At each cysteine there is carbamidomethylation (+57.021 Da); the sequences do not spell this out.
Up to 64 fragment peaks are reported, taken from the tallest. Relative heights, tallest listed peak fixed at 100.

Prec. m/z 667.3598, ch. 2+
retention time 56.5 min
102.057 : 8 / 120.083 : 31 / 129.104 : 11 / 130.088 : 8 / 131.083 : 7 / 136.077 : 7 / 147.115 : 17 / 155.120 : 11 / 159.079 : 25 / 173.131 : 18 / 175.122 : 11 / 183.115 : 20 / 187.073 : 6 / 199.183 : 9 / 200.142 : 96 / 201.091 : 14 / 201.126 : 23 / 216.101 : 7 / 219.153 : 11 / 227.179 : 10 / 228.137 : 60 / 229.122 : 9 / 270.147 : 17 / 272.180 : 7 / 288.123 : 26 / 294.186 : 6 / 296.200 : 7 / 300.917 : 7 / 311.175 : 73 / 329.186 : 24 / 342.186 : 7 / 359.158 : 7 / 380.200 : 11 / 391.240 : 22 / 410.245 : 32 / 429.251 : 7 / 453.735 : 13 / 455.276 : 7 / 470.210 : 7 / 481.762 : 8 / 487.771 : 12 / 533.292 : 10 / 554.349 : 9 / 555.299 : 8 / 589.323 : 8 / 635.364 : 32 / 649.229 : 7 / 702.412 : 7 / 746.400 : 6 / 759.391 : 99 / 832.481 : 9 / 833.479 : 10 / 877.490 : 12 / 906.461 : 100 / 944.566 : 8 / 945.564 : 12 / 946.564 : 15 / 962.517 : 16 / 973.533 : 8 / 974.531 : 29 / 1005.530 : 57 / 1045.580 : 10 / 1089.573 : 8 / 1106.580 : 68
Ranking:
1. NLTVFPENMLR (confident)
Mods: none; Elemental formula: C59H96N16O17S; Precursor error: +14.3 ppm; Matched intensity: 60%; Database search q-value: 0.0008; Residues the ladder does not order: N1-L2, P6-E7, N8-L10
Peak assignments: y_1 at 175.122, y_4 at 533.292, y_6 at 759.391, y_6(2+) at 380.200, y_7 at 906.461, y_7(2+) at 453.735, y_8 at 1005.530, y_9 at 1106.580, b_2 at 228.137, b_3 at 329.186, b_3-H2O at 311.175, b_4-H2O at 410.245, a_2 at 200.142, internal TV-CO at 173.131, internal TV-H2O at 183.115, internal TV at 201.126, imm(E) at 102.057, imm(F) at 120.083
Probable second peptide in the scan: TGEAPDWALPFK, charge 2, m/z 666.34; its peaks: y_1 at 147.115, b_2 at 159.079, b_3 at 288.123, y_2 at 294.186, b_4 at 359.158, y_3 at 391.240, y_8 at 973.533

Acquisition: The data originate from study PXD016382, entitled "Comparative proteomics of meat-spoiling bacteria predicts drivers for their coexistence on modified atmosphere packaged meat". The sample: material: bacterial cells; medium: meat simulation medium; time: exponential growth phase. Digested with trypsin. Setup: Q Exactive HF-X, HCD.